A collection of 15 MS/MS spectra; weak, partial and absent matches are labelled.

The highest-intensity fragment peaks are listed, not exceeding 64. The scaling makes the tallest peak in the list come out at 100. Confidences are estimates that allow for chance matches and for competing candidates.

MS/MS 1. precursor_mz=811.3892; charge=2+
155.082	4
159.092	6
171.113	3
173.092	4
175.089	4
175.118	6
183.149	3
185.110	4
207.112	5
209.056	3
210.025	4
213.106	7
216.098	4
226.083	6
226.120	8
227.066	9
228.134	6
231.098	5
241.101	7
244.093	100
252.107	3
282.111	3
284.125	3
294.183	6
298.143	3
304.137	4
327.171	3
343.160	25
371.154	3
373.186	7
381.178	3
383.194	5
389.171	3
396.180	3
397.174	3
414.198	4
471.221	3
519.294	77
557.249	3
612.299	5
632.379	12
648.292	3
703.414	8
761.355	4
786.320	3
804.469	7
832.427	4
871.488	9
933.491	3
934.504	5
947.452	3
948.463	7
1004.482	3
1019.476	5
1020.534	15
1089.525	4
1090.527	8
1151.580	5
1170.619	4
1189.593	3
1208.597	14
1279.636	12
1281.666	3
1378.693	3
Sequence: DQVAGMSETALPGAFK
Estimated probability: 90%
Matched peaks: 294.183 -> y2+ | 519.294 -> y5+ | 632.379 -> y6+ | 703.414 -> y7+ | 804.469 -> y8+ | 933.491 -> y9+ | 1020.534 -> y10+ | 1151.580 -> y11+ | 1208.597 -> y12+ | 1279.636 -> y13+ | 1378.693 -> y14+ | 244.093 -> b2+ | 343.160 -> b3+ | 414.198 -> b4+ | 471.221 -> b5+ | 226.083 -> b2-H2O+ | 227.066 -> b2-NH3+ | 397.174 -> b4-NH3+ | 216.098 -> a2+ | 155.082 -> int(PG) | 171.113 -> int(VA) | 173.092 -> int(TA) | 226.120 -> int(PGA) | 228.134 -> int(QV) | 231.098 -> int(ET) | 373.186 -> int(PGAF)

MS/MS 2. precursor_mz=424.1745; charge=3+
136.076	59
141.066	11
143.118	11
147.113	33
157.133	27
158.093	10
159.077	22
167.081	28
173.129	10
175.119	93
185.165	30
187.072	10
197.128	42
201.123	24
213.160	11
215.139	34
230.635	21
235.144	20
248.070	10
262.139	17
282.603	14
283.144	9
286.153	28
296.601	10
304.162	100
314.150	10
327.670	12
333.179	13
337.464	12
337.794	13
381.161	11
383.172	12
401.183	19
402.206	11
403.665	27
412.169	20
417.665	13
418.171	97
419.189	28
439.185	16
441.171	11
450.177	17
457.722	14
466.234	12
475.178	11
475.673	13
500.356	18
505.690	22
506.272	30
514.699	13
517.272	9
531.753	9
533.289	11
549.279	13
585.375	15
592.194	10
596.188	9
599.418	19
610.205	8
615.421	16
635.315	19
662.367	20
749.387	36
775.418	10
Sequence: ELEAELEDER plus a calcium ion in place of two protons (+37.947 Da), site not determined
Estimated probability: 90%
Matched peaks: 175.119 -> y1+ | 304.162 -> y2+ | 419.189 -> y3+ | 450.177 -> y7++ | 514.699 -> y8++ | 381.161 -> y9+++ | 610.205 -> b5+ | 158.093 -> y1-NH3+ | 286.153 -> y2-H2O+ | 401.183 -> y3-H2O+ | 441.171 -> y7-H2O++ | 505.690 -> y8-H2O++ | 592.194 -> b5-H2O+ | 215.139 -> a2+ | 418.171 -> prec-H2O+++

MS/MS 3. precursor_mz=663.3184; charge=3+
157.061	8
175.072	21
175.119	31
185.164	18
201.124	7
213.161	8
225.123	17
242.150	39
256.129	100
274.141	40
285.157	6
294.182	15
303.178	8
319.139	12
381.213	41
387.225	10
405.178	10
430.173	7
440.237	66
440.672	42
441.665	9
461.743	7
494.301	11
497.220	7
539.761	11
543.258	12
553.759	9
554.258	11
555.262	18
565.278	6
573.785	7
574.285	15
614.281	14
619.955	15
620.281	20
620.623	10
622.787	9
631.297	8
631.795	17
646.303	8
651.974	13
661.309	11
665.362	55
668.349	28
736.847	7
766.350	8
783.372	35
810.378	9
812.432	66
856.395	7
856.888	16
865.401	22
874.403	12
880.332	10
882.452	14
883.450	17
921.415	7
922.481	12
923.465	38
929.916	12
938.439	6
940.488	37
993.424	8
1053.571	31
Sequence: LQQELDDLLVDLDHQR with a calcium ion in place of two protons (+37.947 Da) (unlocalised)
Estimated probability: 90%
Matched peaks: 175.119 -> y1+ | 303.178 -> y2+ | 440.237 -> y3+ | 555.262 -> y4+ | 668.349 -> y5+ | 783.372 -> y6+ | 882.452 -> y7+ | 631.297 -> y10++ | 242.150 -> b2+ | 880.332 -> b7+ | 993.424 -> b8+ | 766.350 -> y6-NH3+ | 622.787 -> y10-NH3++ | 736.847 -> y12-NH3++ | 225.123 -> b2-NH3+

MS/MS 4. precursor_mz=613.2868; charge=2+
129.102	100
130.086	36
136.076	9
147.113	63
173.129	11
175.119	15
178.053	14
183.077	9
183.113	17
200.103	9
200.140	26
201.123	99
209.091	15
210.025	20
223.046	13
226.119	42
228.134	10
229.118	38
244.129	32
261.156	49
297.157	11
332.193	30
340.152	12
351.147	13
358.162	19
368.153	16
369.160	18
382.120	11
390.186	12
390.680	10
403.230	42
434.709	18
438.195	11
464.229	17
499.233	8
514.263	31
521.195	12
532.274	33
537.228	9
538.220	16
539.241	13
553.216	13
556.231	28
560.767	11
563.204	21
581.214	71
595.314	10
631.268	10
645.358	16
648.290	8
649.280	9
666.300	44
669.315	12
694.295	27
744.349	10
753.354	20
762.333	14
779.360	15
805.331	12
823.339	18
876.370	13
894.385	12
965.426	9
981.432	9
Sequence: DLEAQIEAANK, carrying an aluminium ion in place of three protons (+23.958 Da) at an undetermined site
Estimated probability: 90%
Matched peaks: 147.113 -> y1+ | 261.156 -> y2+ | 332.193 -> y3+ | 403.230 -> y4+ | 532.274 -> y5+ | 645.358 -> y6+ | 499.233 -> y9++ | 229.118 -> b2+ | 382.120 -> b3+ | 581.214 -> b5+ | 694.295 -> b6+ | 823.339 -> b7+ | 894.385 -> b8+ | 965.426 -> b9+ | 129.102 -> y1-H2O+ | 130.086 -> y1-NH3+ | 244.129 -> y2-NH3+ | 514.263 -> y5-H2O+ | 563.204 -> b5-H2O+ | 805.331 -> b7-H2O+ | 876.370 -> b8-H2O+ | 201.123 -> a2+ | 666.300 -> a6+ | 200.103 -> int(AQ)

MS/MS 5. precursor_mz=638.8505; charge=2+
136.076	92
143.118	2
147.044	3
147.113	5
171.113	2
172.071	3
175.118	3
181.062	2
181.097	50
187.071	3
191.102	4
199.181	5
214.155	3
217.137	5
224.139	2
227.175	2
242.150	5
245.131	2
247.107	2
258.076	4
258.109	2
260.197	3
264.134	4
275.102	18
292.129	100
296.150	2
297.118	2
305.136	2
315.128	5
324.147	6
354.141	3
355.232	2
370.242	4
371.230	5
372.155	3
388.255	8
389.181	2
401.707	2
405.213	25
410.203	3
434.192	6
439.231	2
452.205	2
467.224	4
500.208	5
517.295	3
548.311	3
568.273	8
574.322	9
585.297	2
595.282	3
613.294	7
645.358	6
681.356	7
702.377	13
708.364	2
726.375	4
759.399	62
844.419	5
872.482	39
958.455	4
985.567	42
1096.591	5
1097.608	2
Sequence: YQLLGGAGEQLK
Estimated probability: 99%
Matched peaks: 147.113 -> y1+ | 260.197 -> y2+ | 388.255 -> y3+ | 517.295 -> y4+ | 574.322 -> y5+ | 645.358 -> y6+ | 702.377 -> y7+ | 759.399 -> y8+ | 872.482 -> y9+ | 985.567 -> y10+ | 292.129 -> b2+ | 405.213 -> b3+ | 370.242 -> y3-H2O+ | 371.230 -> y3-NH3+ | 1096.591 -> y11-NH3+ | 548.311 -> y11-H2O++ | 275.102 -> b2-NH3+ | 264.134 -> a2+ | 143.118 -> int(LG-CO) | 171.113 -> int(LG) | 187.071 -> int(GE) | 199.181 -> int(LL-CO) | 214.155 -> int(QL-CO) | 227.175 -> int(LL) | 242.150 -> int(QL) | 258.109 -> int(EQ) | 297.118 -> int(GEQ-H2O) | 315.128 -> int(GEQ) | 355.232 -> int(QLL) | 136.076 -> imm Y

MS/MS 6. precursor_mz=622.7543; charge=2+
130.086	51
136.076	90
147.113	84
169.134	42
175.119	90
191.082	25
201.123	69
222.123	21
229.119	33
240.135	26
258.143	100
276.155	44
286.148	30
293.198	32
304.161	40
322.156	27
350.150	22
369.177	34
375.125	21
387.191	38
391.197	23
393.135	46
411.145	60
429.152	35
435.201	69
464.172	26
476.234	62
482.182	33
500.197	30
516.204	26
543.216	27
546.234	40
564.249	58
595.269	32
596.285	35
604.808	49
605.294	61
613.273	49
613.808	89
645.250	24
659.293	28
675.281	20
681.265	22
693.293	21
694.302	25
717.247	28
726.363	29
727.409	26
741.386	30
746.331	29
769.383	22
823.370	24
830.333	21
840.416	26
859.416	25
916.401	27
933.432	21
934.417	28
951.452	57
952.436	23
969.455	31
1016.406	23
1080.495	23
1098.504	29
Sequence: VEGELEEMER + an aluminium ion in place of three protons (+23.958 Da) (site open)
Estimated probability: 90%
Matched peaks: 175.119 -> y1+ | 304.161 -> y2+ | 435.201 -> y3+ | 564.249 -> y4+ | 693.293 -> y5+ | 1016.406 -> y8+ | 229.119 -> b2+ | 681.265 -> b6+ | 286.148 -> y2-H2O+ | 546.234 -> y4-H2O+ | 675.281 -> y5-H2O+ | 500.197 -> y8-NH3++ | 201.123 -> a2+ | 258.143 -> a3+

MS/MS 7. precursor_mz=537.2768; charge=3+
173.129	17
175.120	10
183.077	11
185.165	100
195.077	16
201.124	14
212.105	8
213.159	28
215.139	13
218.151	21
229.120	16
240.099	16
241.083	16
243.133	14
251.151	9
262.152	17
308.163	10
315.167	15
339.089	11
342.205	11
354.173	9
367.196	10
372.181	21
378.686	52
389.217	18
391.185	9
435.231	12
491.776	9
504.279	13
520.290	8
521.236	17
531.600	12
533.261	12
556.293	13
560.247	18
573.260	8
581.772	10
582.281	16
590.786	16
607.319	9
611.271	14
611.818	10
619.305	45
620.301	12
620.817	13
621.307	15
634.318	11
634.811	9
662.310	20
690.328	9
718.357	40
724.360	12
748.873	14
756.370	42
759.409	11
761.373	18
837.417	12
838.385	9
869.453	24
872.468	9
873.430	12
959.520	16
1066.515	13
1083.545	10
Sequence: IVEANPLLEAFGNAK, carrying an aluminium ion in place of three protons (+23.958 Da) at an undetermined site
Estimated probability: 90%
Matched peaks: 218.151 -> y2+ | 389.217 -> y4+ | 607.319 -> y6+ | 1083.545 -> y10+ | 634.811 -> y12++ | 748.873 -> y14++ | 213.159 -> b2+ | 342.205 -> b3+ | 201.124 -> y2-NH3+ | 315.167 -> y3-NH3+ | 372.181 -> y4-NH3+ | 1066.515 -> y10-NH3+ | 533.261 -> y10-H2O++ | 590.786 -> y11-NH3++ | 690.328 -> y13-H2O++ | 185.165 -> a2+ | 531.600 -> prec-NH3+++

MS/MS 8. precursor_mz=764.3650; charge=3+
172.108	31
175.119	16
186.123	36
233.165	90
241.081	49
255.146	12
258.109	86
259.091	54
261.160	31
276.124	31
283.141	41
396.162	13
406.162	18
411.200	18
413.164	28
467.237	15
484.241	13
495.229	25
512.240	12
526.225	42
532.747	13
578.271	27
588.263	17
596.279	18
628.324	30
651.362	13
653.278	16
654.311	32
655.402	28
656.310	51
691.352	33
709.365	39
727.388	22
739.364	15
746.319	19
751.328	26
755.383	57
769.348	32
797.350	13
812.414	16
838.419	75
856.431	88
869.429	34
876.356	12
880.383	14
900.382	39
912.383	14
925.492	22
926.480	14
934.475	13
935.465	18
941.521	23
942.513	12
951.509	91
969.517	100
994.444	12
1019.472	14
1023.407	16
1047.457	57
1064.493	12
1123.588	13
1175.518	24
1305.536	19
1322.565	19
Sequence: FLSNGHVTIPGQQDKDMFQE
Estimated probability: 99%
Matched peaks: 797.350 -> y6+ | 912.383 -> y7+ | 1322.565 -> y11+ | 261.160 -> b2+ | 656.310 -> b6+ | 755.383 -> b7+ | 856.431 -> b8+ | 969.517 -> b9+ | 1123.588 -> b11+ | 869.429 -> b16++ | 258.109 -> y2-H2O+ | 259.091 -> y2-NH3+ | 406.162 -> y3-NH3+ | 1023.407 -> y8-NH3+ | 1305.536 -> y11-NH3+ | 653.278 -> y11-NH3++ | 838.419 -> b8-H2O+ | 951.509 -> b9-H2O+ | 739.364 -> b14-NH3++ | 233.165 -> a2+ | 628.324 -> a6+ | 727.388 -> a7+ | 941.521 -> a9+ | 283.141 -> int(PGQ) | 396.162 -> int(SNGH) | 411.200 -> int(PGQQ) | 526.225 -> int(PGQQD)

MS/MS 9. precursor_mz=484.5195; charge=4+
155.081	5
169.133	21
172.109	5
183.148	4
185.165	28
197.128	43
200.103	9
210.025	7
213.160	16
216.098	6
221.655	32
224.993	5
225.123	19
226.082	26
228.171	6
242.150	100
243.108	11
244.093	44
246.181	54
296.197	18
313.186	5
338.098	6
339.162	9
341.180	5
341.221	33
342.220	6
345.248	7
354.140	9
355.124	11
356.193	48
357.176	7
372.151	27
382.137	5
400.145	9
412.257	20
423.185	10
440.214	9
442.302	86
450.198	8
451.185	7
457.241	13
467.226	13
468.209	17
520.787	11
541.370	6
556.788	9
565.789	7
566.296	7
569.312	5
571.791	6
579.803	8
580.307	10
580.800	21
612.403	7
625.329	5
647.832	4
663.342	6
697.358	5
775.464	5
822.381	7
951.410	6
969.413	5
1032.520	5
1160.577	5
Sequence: VLQALGSEPIQYAVPVVK with an aluminium ion in place of three protons (+23.958 Da) (unlocalised)
Estimated probability: 90%
Matched peaks: 246.181 -> y2+ | 345.248 -> y3+ | 442.302 -> y4+ | 221.655 -> y4++ | 541.370 -> y5+ | 612.403 -> y6+ | 775.464 -> y7+ | 213.160 -> b2+ | 341.221 -> b3+ | 412.257 -> b4+ | 822.381 -> b8+ | 1032.520 -> b10+ | 1160.577 -> b11+ | 228.171 -> y2-H2O+ | 625.329 -> y11-NH3++ | 697.358 -> y13-NH3++ | 185.165 -> a2+ | 242.150 -> int(ALG) | 296.197 -> int(VPV) | 313.186 -> int(LQA)

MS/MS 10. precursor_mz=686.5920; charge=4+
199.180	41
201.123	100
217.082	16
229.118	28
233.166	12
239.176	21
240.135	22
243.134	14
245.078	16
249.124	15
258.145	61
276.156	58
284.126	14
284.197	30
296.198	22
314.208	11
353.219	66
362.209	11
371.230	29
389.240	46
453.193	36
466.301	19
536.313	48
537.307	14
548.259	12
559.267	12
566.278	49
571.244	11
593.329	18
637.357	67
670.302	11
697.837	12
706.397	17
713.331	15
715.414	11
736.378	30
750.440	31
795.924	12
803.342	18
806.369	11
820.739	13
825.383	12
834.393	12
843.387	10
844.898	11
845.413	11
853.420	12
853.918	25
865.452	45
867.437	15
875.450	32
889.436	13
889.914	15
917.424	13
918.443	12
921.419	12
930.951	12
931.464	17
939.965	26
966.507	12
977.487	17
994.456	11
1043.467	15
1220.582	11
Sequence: GIISILDEEC(cam)LRPGEATDLTFLEK, carrying an aluminium ion in place of three protons (+23.958 Da) at an undetermined site
Estimated probability: 90%
Matched peaks: 276.156 -> y2+ | 389.240 -> y3+ | 536.313 -> y4+ | 637.357 -> y5+ | 750.440 -> y6+ | 865.452 -> y7+ | 966.507 -> y8+ | 875.450 -> y15++ | 939.965 -> y16++ | 820.739 -> y21+++ | 284.197 -> b3+ | 371.230 -> b4+ | 736.378 -> b7+ | 994.456 -> b9+ | 853.918 -> b15++ | 889.436 -> b16++ | 258.145 -> y2-H2O+ | 931.464 -> y16-NH3++ | 353.219 -> b4-H2O+ | 466.301 -> b5-H2O+ | 844.898 -> b15-H2O++ | 930.951 -> b17-H2O++ | 201.123 -> int(IS) | 217.082 -> int(TD) | 229.118 -> int(DL) | 243.134 -> int(LE) | 249.124 -> int(TF) | 284.126 -> int(PGE) | 296.198 -> int(IIS-H2O) | 314.208 -> int(IIS) | 362.209 -> int(LTF) | 453.193 -> int(SILD(al)) | 559.267 -> int(EC(cam)LR)

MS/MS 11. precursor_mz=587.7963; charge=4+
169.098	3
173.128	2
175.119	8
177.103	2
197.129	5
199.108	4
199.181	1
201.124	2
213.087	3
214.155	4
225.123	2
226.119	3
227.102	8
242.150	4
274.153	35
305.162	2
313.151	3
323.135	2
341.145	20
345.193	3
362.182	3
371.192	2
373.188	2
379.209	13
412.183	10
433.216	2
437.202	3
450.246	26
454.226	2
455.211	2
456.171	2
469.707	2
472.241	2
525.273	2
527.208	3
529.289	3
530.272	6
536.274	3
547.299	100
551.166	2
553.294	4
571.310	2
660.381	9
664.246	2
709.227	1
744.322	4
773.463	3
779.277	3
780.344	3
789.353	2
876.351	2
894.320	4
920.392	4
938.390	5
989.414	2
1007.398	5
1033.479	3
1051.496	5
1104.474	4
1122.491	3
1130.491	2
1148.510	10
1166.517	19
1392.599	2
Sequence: QLENVLDDLDPESAM(ox)LPAGFR via the M+2 peak
Estimated probability: 85%
Not ruled out: QLEN(deam)VLDDLDPESAM(ox)LPAGFR via the M+1 peak, 5%
Matched peaks under the best match: 175.119 -> y1+ | 379.209 -> y3+ | 450.246 -> y4+ | 547.299 -> y5+ | 274.153 -> y5++ | 660.381 -> y6+ | 242.150 -> b2+ | 371.192 -> b3+ | 305.162 -> y2-NH3+ | 362.182 -> y3-NH3+ | 433.216 -> y4-NH3+ | 530.272 -> y5-NH3+ | 225.123 -> b2-NH3+ | 214.155 -> a2+ | 169.098 -> int(PA) | 199.108 -> int(PE-CO) | 213.087 -> int(DP) | 226.119 -> int(PAG) | 227.102 -> int(PE) | 373.188 -> int(PAGF) | 455.211 -> int(LDPE)

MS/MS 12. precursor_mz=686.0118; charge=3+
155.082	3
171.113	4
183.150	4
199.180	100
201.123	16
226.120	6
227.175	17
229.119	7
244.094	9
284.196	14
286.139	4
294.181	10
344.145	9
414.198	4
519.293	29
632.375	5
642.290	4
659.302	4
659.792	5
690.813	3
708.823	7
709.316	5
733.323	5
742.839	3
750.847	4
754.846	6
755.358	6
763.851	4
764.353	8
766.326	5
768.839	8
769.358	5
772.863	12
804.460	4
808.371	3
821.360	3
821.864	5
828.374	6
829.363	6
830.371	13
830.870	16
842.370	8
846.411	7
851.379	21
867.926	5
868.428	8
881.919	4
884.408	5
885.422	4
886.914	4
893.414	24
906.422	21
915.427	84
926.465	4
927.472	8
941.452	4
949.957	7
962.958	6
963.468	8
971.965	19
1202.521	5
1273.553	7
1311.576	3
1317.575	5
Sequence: IIGLDQVAGMSETALPGAFK plus a potassium ion in place of a proton (+37.956 Da), site not determined
Estimated probability: 90%
Matched peaks: 294.181 -> y2+ | 519.293 -> y5+ | 632.375 -> y6+ | 804.460 -> y8+ | 1317.575 -> y13+ | 659.302 -> y13++ | 708.823 -> y14++ | 772.863 -> y15++ | 830.371 -> y16++ | 886.914 -> y17++ | 915.427 -> y18++ | 971.965 -> y19++ | 227.175 -> b2+ | 284.196 -> b3+ | 763.851 -> y15-H2O++ | 764.353 -> y15-NH3++ | 821.360 -> y16-H2O++ | 821.864 -> y16-NH3++ | 906.422 -> y18-H2O++ | 962.958 -> y19-H2O++ | 963.468 -> y19-NH3++ | 199.180 -> a2+ | 155.082 -> int(PG) | 171.113 -> int(IG) | 201.123 -> int(LD-CO) | 226.120 -> int(PGA) | 229.119 -> int(LD) | 244.094 -> int(DQ) | 286.139 -> int(GLD) | 414.198 -> int(GLDQ) | 830.870 -> y16++ M+1

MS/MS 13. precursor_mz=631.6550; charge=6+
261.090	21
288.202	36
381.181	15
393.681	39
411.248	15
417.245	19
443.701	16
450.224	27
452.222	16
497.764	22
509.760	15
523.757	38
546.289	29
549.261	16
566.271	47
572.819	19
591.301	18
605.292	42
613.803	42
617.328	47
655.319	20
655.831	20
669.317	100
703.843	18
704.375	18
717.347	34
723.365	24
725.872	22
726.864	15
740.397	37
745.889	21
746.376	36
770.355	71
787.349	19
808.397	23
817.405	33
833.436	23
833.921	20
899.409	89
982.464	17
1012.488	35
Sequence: DERTFHIFYQLLSGAGEHLKSDLLLEGFNNYR via the M+2 peak
Estimated probability: 90%
Matched peaks: 452.222 -> y3+ | 566.271 -> y4+ | 770.355 -> y6+ | 899.409 -> y7+ | 1012.488 -> y8+ | 393.681 -> b6++ | 450.224 -> b7++ | 523.757 -> b8++ | 605.292 -> b9++ | 669.317 -> b10++ | 725.872 -> b11++ | 717.347 -> b11-NH3++ | 817.405 -> b13-NH3++

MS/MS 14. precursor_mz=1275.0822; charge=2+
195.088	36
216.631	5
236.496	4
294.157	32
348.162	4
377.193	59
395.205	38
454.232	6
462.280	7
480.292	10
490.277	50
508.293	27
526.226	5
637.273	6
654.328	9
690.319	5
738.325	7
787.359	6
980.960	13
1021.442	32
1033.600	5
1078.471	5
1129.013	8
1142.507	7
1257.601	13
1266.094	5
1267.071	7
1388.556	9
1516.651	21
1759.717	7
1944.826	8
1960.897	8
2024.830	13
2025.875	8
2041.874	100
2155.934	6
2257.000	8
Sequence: GHVTIPGQQDKDMFQETMEAMR
Estimated probability: 99%
Matched peaks: 377.193 -> y3+ | 637.273 -> y5+ | 738.325 -> y6+ | 1142.507 -> y9+ | 1388.556 -> y11+ | 1516.651 -> y12+ | 1759.717 -> y14+ | 1944.826 -> y16+ | 2041.874 -> y17+ | 1021.442 -> y17++ | 195.088 -> b2+ | 294.157 -> b3+ | 395.205 -> b4+ | 508.293 -> b5+ | 2024.830 -> y17-NH3+ | 490.277 -> b5-H2O+ | 2025.875 -> b18-H2O+ | 2155.934 -> b19-NH3+ | 1078.471 -> b19-NH3++ | 480.292 -> a5+ | 1266.094 -> prec-H2O++ | 526.226 -> int(PGQQD)

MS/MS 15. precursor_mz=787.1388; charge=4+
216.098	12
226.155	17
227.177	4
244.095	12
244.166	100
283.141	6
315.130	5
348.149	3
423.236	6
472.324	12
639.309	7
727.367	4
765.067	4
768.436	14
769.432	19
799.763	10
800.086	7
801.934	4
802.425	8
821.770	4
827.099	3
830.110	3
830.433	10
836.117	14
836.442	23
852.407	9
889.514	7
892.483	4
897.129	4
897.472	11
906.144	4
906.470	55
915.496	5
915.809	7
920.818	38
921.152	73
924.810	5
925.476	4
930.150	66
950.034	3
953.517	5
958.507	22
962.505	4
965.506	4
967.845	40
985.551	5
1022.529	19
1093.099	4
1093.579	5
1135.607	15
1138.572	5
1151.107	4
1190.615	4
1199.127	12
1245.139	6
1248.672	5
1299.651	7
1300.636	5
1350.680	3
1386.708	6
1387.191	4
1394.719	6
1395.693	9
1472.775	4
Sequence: NTDQASMPDNTAAQKVSHLLGINVTDFTR via the M+1 peak
Estimated probability: 65%
Not ruled out: NTDQASMPDN(deam)TAAQKVSHLLGINVTDFTR, 15%; NTDQ(deam)ASMPDNTAAQKVSHLLGINVTDFTR, 10%; none of these, 10%
Matched peaks under the best match: 423.236 -> y3+ | 639.309 -> y5+ | 852.407 -> y7+ | 965.506 -> y8+ | 1022.529 -> y9+ | 1135.607 -> y10+ | 1248.672 -> y11+ | 1472.775 -> y13+ | 950.034 -> y17++ | 985.551 -> y18++ | 1093.099 -> y20++ | 1199.127 -> y22++ | 799.763 -> y22+++ | 216.098 -> b2+ | 1190.615 -> y22-NH3++ | 1299.651 -> y24-NH3++ | 1138.572 -> b22-NH3++

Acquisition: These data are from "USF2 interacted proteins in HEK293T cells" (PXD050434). Sample from Homo sapiens. Experimental condition: strain: HEK293T; material: cells; genotype: overexpression of GFP-USF2; treatment: GFP-Trap pull-down (bait GFP-USF2); extract: GFP-Trap eluate. The protein sample was treated with trypsin for digestion. Mass spectrometer Orbitrap Exploris 240, fragmentation HCD.